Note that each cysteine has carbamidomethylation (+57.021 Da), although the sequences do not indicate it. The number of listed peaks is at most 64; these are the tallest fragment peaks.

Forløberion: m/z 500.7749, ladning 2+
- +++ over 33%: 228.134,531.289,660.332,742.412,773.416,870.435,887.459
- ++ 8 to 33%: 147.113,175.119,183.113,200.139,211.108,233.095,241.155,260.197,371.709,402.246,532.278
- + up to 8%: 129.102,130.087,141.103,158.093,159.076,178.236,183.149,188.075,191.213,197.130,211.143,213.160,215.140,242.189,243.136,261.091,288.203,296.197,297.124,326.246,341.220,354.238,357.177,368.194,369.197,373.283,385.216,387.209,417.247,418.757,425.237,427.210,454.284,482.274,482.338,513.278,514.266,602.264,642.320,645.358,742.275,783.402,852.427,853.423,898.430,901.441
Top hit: INLEENLR (99%)
PTMs: none | Intensity explained: 62% | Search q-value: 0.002 | Precursor neutral mass: 999.535 Da | Order taken from the database: none
Interpreted peaks:
y1	175.12
y2	288.20
y3	402.25
y4	531.29
y5	660.33
y6	773.42
y6++	387.21
y7	887.46
b2	228.13
b3	341.22
y1-NH3	158.09
y3-NH3	385.22
y4-H2O	513.28
y4-NH3	514.27
y5-H2O	642.32
y7-NH3	870.44
b2-NH3	211.11
a2	200.14
internal-LE-CO	215.14
internal-LE	243.14
internal-NLE	357.18

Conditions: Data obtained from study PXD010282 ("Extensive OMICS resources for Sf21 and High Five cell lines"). The study covers Spodoptera frugiperda and Trichoplusia ni. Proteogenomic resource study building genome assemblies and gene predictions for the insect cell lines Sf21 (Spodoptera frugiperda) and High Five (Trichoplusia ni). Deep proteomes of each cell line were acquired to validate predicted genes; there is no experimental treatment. The sample: strain: High Five; material: cells; extract: tryptic peptides, high pH reversed-phase prefractionated; method: MaxQuant Andromeda peak list, HCD FTMS. Cleavage enzyme: trypsin. The software merged each recognised isotope cluster into one peak at charge 1.